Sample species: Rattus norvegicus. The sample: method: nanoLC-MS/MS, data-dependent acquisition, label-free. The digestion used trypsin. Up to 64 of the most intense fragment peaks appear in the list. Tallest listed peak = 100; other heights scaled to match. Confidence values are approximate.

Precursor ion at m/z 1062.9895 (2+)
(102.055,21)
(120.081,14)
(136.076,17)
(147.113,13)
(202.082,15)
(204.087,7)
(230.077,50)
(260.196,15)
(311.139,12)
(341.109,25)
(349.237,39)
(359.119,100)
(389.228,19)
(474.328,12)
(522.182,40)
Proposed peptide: [+57.0215]-DGEYFVEYDGGNTFTILK (0.40); else other (0.60)
Neutral mass: 2123.964 Da
Peaks accounted for:
102.055,imm. E
120.081,imm. F
136.076,imm. Y
147.113,y1
202.082,a2
230.077,b2
260.196,y2
311.139,YF internal
341.109,b3-H2O
359.119,b3
474.328,y4
522.182,b4